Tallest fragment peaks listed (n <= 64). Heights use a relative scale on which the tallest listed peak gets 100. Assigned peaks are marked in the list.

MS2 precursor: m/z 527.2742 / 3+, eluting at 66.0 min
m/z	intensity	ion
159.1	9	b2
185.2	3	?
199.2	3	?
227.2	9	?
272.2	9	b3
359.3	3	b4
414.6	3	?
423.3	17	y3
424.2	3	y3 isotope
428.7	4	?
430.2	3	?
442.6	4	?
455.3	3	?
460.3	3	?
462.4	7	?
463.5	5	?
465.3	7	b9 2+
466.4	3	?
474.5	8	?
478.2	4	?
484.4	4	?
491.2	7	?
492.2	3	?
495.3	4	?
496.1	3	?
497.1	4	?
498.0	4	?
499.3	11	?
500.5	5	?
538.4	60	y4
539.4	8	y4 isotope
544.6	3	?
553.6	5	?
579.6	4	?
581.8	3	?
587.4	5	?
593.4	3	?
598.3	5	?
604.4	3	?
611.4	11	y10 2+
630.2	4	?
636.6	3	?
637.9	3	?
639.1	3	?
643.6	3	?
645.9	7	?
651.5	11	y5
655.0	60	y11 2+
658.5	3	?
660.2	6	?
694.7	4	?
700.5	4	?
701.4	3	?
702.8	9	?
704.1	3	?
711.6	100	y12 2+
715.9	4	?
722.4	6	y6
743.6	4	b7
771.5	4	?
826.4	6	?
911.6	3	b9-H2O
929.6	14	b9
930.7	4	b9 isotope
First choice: SALSDRLDAIDFTR (99%)
Calculated mass: 1578.8002 Da | Precursor mass error: +0.4 ppm | Share of listed intensity explained: 62% | Bond coverage: 8 of 13 | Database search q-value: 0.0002 | Observed mass: 1578.801 Da

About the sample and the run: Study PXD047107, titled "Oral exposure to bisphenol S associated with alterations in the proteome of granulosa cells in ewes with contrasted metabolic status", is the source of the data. Species sampled: Ovis aries. Sample conditions: strain: Ile-de-France; material: granulosa cells from preovulatory follicles; fraction: gel band 1. The protease used was trypsin. Mass spectrometer used: LTQ Orbitrap Velos. The fragment scans are low resolution (about ±0.5 m/z).